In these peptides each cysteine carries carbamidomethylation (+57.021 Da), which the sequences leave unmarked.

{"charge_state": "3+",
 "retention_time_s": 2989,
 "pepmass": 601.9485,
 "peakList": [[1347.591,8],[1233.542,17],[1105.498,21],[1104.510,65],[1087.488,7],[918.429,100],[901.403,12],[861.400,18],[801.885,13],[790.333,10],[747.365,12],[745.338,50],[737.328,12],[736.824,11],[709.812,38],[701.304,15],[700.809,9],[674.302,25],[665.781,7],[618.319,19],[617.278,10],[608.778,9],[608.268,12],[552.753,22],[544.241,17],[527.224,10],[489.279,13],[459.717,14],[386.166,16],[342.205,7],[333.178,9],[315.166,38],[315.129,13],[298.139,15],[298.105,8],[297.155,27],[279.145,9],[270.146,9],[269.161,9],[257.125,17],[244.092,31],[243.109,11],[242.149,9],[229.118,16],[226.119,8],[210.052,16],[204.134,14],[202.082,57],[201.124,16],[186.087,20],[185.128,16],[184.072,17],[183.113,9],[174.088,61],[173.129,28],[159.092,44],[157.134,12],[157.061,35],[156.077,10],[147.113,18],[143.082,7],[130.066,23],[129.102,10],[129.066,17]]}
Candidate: NSLAANEWGNEEREGK
Confidence: 99%
PTMs: none
Formula: C74H114N24O29
Monoisotopic mass: 1802.8184 Da
Bonds covered: 14 of 15
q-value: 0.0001
Source protein: 32 kDa beta-galactoside-binding lectin (lec-1, P36573)
Species: Caenorhabditis elegans
Residues whose order the peaks leave open: N1-S2
Ion assignments:
  129.102 y1-H2O
  143.082 int. AA
  147.113 y1
  157.134 int. LA-CO
  159.092 Imm-W
  173.129 int. SL-CO
  174.088 a2
  183.113 int. SL-H2O
  184.072 b2-H2O
  185.128 int. LA
  186.087 int. AN
  201.124 int. SL
  202.082 b2
  204.134 y2
  244.092 int. NE
  257.125 int. AAN
  297.155 b3-H2O
  298.139 b3-NH3
  315.129 int. ANE
  315.166 b3
  333.178 y3
  386.166 int. AANE
  459.717 y8++
  489.279 y4
  544.241 y9-NH3++
  552.753 y9++
  608.268 y10-H2O++
  617.278 y10++
  618.319 y5
  665.781 y11-NH3++
  674.302 y11++
  700.809 y12-H2O++
  701.304 y12-NH3++
  709.812 y12++
  736.824 y13-NH3++
  737.328 y13-NH3++ isotope
  745.338 y13++
  747.365 y6
  801.885 y14++
  861.400 y7
  901.403 y8-NH3
  918.429 y8
  1087.488 y9-NH3
  1104.510 y9
  1233.542 y10
  1347.591 y11

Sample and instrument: Species in the dataset: Caenorhabditis elegans and Homo sapiens. Proteins were subjected to digestion with trypsin. How were the spectra acquired? On Q Exactive HF, using HCD.